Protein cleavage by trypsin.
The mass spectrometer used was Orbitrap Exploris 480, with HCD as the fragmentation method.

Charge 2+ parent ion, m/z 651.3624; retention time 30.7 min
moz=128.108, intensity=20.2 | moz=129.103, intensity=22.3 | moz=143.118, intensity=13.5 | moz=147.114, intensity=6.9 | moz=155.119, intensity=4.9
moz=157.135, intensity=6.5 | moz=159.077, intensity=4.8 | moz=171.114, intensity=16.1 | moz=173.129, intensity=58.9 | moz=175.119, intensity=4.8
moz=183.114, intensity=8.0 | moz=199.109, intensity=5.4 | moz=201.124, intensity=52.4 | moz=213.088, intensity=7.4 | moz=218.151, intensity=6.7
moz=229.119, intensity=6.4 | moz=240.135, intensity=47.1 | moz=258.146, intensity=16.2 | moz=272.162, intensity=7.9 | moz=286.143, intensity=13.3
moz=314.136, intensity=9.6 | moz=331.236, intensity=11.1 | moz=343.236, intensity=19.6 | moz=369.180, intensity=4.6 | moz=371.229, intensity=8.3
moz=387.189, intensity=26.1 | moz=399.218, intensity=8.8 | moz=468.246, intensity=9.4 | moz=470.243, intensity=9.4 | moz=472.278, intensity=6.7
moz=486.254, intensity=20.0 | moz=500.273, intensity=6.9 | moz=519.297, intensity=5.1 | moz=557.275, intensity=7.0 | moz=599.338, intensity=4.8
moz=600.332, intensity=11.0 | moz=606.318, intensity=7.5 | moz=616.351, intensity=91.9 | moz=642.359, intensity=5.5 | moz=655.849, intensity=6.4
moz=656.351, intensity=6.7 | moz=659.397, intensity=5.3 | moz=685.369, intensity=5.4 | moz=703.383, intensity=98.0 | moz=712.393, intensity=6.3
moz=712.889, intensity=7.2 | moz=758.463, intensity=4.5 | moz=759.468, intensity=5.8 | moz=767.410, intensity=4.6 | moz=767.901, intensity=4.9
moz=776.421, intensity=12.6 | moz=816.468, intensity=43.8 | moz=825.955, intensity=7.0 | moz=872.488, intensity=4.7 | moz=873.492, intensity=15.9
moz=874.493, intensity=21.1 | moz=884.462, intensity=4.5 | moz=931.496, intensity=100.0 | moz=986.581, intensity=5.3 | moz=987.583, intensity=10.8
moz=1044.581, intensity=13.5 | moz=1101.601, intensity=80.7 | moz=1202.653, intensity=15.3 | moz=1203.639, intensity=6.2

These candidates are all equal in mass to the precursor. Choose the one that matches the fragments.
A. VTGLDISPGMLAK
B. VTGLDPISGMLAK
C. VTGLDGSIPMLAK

A; VTGLDISPGMLAK. b and y ions matched in the spectrum: 16 for A, 14 for B and 12 for C.

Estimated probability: 99%
Identified fragments: 129.103: y1-H2O, 143.118: internal GL-CO, 147.114: y1, 159.077: internal TG, 171.114: internal GL, 173.129: a2, 183.114: b2-H2O, 201.124: b2, 218.151: y2, 229.119: internal LD, 240.135: b3-H2O, 258.146: b3, 272.162: internal TGL, 286.143: internal GLD, 331.236: y3, 343.236: a4, 371.229: b4, 387.189: internal TGLD, 468.246: b5-H2O, 470.243: internal PGMLA, 486.254: b5, 519.297: y5, 599.338: b6, 616.351: y6, 642.359: precursor-H2O^2, 685.369: y7-H2O, 703.383: y7, 816.468: y8, 931.496: y9, 1044.581: y10, 1101.601: y11, 1202.653: y12